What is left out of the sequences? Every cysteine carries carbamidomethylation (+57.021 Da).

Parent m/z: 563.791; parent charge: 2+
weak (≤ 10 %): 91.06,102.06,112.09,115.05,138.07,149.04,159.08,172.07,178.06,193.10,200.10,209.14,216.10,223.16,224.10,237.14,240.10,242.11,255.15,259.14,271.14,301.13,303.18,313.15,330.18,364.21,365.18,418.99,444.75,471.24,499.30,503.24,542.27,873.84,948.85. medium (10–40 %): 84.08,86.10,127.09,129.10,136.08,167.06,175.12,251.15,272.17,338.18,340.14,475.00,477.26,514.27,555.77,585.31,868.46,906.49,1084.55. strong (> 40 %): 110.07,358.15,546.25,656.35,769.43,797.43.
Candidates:
1) GYHLAAGNAPR (confidence 99%)
Modifications: none
Molecular formula: C49H75N17O14
Calculated monoisotopic mass: 1125.5679 Da
Cleavages seen: 7 of 10
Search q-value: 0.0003
Precursor neutral mass: 1125.567 Da
Stretches of unproven order: G1-Y2, G7-A9
Fragment ions:
immonium L/I	86.10
immonium H	110.07
immonium R-NH3	112.09
immonium Y	136.08
int(GN)	172.07
y1	175.12
a2	193.10
int(AAG)	200.10
int(HL-CO)	223.16
int(HL)	251.15
y2-NH3	255.15
y2	272.17
int(YH)	301.13
b3-H2O	340.14
b3	358.15
b4	471.24
y5	514.27
b5	542.27
y6	585.31
y7	656.35
y8	769.43
y9	906.49

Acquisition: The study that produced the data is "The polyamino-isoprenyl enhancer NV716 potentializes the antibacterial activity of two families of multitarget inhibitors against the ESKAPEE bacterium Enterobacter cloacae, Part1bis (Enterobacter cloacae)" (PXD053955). Source species: Enterobacter cloacae. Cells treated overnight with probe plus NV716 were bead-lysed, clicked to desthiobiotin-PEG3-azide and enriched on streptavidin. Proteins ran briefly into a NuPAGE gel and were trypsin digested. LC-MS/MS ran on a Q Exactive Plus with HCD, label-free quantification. Conditions of this sample: strain: ATCC 23355; material: cell lysate; extract: streptavidin enrichment of click-labelled proteins. Proteolysis was carried out with trypsin. Instrument used: Q Exactive Plus. Fragments with a clear isotope pattern were recalculated as singly charged ions.